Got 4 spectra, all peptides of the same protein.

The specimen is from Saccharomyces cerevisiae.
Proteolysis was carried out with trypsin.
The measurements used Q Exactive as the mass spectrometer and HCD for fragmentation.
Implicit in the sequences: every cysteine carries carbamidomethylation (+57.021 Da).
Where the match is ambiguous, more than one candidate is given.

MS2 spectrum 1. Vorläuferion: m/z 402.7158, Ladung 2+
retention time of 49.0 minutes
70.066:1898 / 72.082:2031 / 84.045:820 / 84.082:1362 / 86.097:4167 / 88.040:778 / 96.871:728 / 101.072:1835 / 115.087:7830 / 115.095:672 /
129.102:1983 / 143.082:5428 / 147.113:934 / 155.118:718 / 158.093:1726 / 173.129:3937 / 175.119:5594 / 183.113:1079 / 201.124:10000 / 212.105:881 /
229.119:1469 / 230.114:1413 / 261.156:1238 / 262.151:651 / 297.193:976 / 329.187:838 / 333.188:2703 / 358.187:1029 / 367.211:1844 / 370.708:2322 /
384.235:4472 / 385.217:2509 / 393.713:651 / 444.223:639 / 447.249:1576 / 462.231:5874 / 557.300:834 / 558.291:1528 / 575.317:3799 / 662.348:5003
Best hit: AASLEASR (prob. 99%)
Peak assignments:
| m/z | ion |
|---|---|
| 84.045 | immonium E-H2O |
| 86.097 | immonium L/I |
| 115.087 | a(2) |
| 143.082 | b(2) |
| 158.093 | y(1)-NH3 |
| 173.129 | int. SL-CO |
| 175.119 | y(1) |
| 183.113 | int. SL-H2O |
| 201.124 | int. SL |
| 212.105 | b(3)-H2O |
| 230.114 | b(3) |
| 262.151 | y(2) |
| 333.188 | y(3) |
| 358.187 | y(7)-H2O++ |
| 393.713 | prec-H2O++ |
| 444.223 | y(4)-H2O |
| 462.231 | y(4) |
| 557.300 | y(5)-H2O |
| 558.291 | y(5)-NH3 |
| 575.317 | y(5) |
| 662.348 | y(6) |

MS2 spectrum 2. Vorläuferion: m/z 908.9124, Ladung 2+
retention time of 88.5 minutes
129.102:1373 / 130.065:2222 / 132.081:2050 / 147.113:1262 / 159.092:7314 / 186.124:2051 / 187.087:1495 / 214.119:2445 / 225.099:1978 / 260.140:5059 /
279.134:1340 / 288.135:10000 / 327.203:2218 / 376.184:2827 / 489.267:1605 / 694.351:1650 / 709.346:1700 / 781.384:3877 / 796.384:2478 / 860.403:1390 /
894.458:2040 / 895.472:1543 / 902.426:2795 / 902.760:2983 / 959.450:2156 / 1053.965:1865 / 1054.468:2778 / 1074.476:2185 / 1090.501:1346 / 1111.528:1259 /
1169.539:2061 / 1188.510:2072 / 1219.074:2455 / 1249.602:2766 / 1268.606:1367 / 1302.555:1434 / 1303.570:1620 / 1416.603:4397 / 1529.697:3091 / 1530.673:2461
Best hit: TWLNNNDYSGYINDK (prob. 99%)
Peak assignments:
| m/z | ion |
|---|---|
| 129.102 | y(1)-H2O |
| 147.113 | y(1) |
| 159.092 | immonium W |
| 260.140 | a(2) |
| 288.135 | b(2) |
| 376.184 | y(3) |
| 489.267 | y(4) |
| 709.346 | y(6) |
| 796.384 | y(7) |
| 959.450 | y(8) |
| 1074.476 | y(9) |
| 1188.510 | y(10) |
| 1302.555 | y(11) |
| 1303.570 | y(11) isotope |
| 1416.603 | y(12) |
| 1529.697 | y(13) |

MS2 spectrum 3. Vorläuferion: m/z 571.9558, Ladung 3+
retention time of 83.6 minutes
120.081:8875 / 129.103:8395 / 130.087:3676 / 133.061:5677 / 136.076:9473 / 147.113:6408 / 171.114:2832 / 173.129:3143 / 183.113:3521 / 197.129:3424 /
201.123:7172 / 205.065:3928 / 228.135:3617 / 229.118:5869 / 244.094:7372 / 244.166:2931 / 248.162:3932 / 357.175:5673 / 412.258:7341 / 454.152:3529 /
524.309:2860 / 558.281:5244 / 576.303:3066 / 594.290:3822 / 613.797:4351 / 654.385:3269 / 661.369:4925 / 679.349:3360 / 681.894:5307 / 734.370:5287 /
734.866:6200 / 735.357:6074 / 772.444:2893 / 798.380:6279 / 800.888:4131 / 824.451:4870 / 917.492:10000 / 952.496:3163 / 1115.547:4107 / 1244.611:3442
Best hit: LDQLEYQYHYLTK (prob. 99%)
Peak assignments:
| m/z | ion |
|---|---|
| 129.103 | y(1)-H2O |
| 130.087 | y(1)-NH3 |
| 136.076 | immonium Y |
| 147.113 | y(1) |
| 201.123 | a(2) |
| 229.118 | b(2) |
| 244.094 | int. DQ |
| 248.162 | y(2) |
| 357.175 | b(3) |
| 524.309 | y(4) |
| 558.281 | y(8)++ |
| 613.797 | y(9)-H2O++ |
| 661.369 | y(5) |
| 679.349 | y(10)++ |
| 734.370 | y(11)-H2O++ |
| 734.866 | y(11)-NH3++ |
| 800.888 | y(12)++ |
| 952.496 | y(7) |
| 1115.547 | y(8) |
| 1244.611 | y(9) |

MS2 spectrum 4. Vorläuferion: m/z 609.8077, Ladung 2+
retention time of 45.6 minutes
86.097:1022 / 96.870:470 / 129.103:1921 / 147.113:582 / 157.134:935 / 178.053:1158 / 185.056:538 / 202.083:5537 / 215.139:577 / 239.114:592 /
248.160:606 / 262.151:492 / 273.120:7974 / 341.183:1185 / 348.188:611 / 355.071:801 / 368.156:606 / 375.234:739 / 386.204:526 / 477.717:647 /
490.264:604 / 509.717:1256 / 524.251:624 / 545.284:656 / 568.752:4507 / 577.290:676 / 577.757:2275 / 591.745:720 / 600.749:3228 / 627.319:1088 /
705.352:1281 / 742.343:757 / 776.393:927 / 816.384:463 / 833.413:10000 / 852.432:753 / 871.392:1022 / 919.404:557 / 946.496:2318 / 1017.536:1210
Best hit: SNAIGAQTQSNK (prob. 99%)
Peak assignments:
| m/z | ion |
|---|---|
| 86.097 | immonium L/I |
| 129.103 | y(1)-H2O |
| 147.113 | y(1) |
| 185.056 | b(2)-NH3 |
| 202.083 | b(2) |
| 273.120 | b(3) |
| 348.188 | y(3) |
| 386.204 | b(4) |
| 577.290 | y(5) |
| 705.352 | y(6) |
| 776.393 | y(7) |
| 816.384 | y(8)-NH3 |
| 833.413 | y(8) |
| 946.496 | y(9) |
| 1017.536 | y(10) |

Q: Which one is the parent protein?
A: Bud site selection protein 22 (BUD22, Q04347).

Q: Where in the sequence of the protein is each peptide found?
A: LDQLEYQYHYLTK (12-24), TWLNNNDYSGYINDK (163-177), SNAIGAQTQSNK (270-281), AASLEASR (460-467).

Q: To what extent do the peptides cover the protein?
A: Covered: 48 of 519 residues = 9%.